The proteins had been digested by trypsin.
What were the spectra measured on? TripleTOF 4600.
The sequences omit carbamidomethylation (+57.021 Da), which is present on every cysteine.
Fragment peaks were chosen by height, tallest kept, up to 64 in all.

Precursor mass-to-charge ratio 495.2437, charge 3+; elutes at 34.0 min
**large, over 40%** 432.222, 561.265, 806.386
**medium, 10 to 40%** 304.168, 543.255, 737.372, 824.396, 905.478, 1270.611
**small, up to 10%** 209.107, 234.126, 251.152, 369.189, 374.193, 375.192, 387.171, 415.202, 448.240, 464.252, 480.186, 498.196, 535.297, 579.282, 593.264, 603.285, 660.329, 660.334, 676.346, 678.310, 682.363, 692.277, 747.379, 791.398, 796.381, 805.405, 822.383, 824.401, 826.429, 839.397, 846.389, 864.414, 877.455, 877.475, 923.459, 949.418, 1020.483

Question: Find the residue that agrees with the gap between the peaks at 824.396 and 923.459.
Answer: The two peaks differ by 99.063; this matches valine (V), residue mass 99.068.

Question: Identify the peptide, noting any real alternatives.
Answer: NVIHASDSVEGAER
Posterior probability: 99%

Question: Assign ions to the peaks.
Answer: 375.192 y3 | 432.222 y4 | 561.265 y5 | 660.329 y6 | 374.193 y7++ | 949.418 y9 | 1270.611 y12 | 464.252 b4 | 535.297 b5 | 369.189 b7++ | 824.396 b8 | 923.459 b9 | 543.255 y5-H2O | 676.346 y13-H2O++ | 806.386 b8-H2O | 251.152 int. IH

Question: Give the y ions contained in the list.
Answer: y3, y4, y5, y6, y7, y9 and y12.